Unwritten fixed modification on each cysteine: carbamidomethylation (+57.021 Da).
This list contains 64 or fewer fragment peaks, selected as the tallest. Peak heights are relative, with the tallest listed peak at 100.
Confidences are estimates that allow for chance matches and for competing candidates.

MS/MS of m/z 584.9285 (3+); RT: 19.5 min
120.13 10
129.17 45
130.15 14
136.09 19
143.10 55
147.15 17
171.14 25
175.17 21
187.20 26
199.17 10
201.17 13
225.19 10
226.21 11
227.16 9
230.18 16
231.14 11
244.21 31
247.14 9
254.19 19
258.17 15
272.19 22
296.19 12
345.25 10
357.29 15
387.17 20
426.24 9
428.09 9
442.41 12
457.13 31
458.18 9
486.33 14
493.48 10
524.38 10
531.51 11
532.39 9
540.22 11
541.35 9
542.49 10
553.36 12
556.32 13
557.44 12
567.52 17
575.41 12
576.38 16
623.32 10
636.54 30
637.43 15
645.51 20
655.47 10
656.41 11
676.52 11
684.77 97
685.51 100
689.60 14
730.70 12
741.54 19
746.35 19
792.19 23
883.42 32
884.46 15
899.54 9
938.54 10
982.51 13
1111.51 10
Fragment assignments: {"y1 +R": 175.17, "y4 +GGH": 426.24, "y6 +CC": 746.35, "y7 +H": 883.42, "y7++": 442.41, "y8 +V": 982.51, "y9 +E": 1111.51, "y9++": 556.32, "y10++ +C": 636.54, "y11++ +P": 684.77, "y11+++": 457.13, "y12++ +L": 741.54, "y13++ +T": 792.19, "b2 +AV": 171.14, "b3 +T": 272.19, "b3-H2O": 254.19, "b10-H2O++": 575.41, "b11-H2O++": 655.47, "a2": 143.10, "a3": 244.21, "a4": 357.29, "y7 isotope": 884.46}
Sequences that fit:
  AVTLPCEVHCCGGHR - almost certain, 99%
Mods: only the fixed ones; Chemical formula: C70H113N25O22S3; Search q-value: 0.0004; From protein: Uncharacterized protein (A0A913X4R9); Protein positions: 94-108; Taxon: Exaiptasia diaphana; Observed mass: 1751.764 Da; Stretches of unproven order: A1-V2, G12-H14

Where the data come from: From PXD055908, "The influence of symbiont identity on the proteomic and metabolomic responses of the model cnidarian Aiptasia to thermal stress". organism=Exaiptasia diaphana. The sample: material: host tissue fraction (symbionts removed). The digesting enzyme was trypsin. The fragmentation method was HCD, and the measurements were made on Orbitrap Fusion Lumos. Fragment masses are of low resolution, good to about 0.5 m/z.